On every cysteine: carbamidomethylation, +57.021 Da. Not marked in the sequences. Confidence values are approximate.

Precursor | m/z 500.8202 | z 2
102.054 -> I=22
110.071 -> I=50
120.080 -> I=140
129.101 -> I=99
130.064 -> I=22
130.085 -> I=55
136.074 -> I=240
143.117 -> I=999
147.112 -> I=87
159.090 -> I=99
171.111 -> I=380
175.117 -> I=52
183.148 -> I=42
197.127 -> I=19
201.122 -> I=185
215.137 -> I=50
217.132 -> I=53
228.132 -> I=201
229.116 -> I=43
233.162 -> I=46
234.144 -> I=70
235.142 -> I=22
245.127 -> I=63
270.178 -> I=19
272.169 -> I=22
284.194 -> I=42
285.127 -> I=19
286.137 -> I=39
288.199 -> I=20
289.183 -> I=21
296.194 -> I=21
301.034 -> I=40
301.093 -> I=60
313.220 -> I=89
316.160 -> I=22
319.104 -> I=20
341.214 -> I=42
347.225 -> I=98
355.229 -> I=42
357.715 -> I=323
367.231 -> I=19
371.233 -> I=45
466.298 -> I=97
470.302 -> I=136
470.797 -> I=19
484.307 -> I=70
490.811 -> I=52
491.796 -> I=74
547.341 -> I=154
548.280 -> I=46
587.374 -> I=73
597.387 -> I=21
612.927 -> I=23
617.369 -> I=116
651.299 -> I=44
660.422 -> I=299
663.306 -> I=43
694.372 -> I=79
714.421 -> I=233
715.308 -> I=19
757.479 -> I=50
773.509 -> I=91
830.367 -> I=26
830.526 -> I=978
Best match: AVGLLTVISK
Probability correct: 99%
Chemical formula: C46H85N11O13
Theoretical neutral mass: 999.6328 Da
Precursor mass error: -7.0 ppm
Cleavages seen: 7 of 9
From protein: Prostate stem cell antigen (PSCA, O43653)
Taxon: Homo sapiens
Precursor neutral mass: 999.626 Da
Stretches of unproven order: A1-V2, T6-V7
Peaks accounted for:
102.054 -> I=22 ?
110.071 -> I=50 ?
120.080 -> I=140 ?
129.101 -> I=99 y1-H2O
130.064 -> I=22 ?
130.085 -> I=55 y1-NH3
136.074 -> I=240 ?
143.117 -> I=999 a2
147.112 -> I=87 y1
159.090 -> I=99 ?
171.111 -> I=380 b2
175.117 -> I=52 ?
183.148 -> I=42 ?
197.127 -> I=19 internal LT-H2O
201.122 -> I=185 internal TV
215.137 -> I=50 internal LT
217.132 -> I=53 ?
228.132 -> I=201 b3
229.116 -> I=43 ?
233.162 -> I=46 ?
234.144 -> I=70 y2
235.142 -> I=22 ?
245.127 -> I=63 ?
270.178 -> I=19 internal VGL
272.169 -> I=22 ?
284.194 -> I=42 internal GLL
285.127 -> I=19 ?
286.137 -> I=39 ?
288.199 -> I=20 ?
289.183 -> I=21 ?
296.194 -> I=21 ?
301.034 -> I=40 ?
301.093 -> I=60 ?
313.220 -> I=89 a4
316.160 -> I=22 ?
319.104 -> I=20 ?
341.214 -> I=42 b4
347.225 -> I=98 y3
355.229 -> I=42 ?
357.715 -> I=323 ?
367.231 -> I=19 ?
371.233 -> I=45 ?
466.298 -> I=97 ?
470.302 -> I=136 ?
470.797 -> I=19 ?
484.307 -> I=70 ?
490.811 -> I=52 ?
491.796 -> I=74 ?
547.341 -> I=154 y5
548.280 -> I=46 ?
587.374 -> I=73 ?
597.387 -> I=21 ?
612.927 -> I=23 ?
617.369 -> I=116 ?
651.299 -> I=44 ?
660.422 -> I=299 y6
663.306 -> I=43 ?
694.372 -> I=79 ?
714.421 -> I=233 ?
715.308 -> I=19 ?
757.479 -> I=50 ?
773.509 -> I=91 y7
830.367 -> I=26 ?
830.526 -> I=978 y8

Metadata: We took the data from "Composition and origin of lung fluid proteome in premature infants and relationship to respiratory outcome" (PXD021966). Organism: Homo sapiens. Recorded for this sample: material: tracheal aspirate; clinical group: intubated premature infant with lung injury. Proteins were cut into peptides with trypsin. Tandem mass spectra were obtained on Q Exactive by means of HCD fragmentation.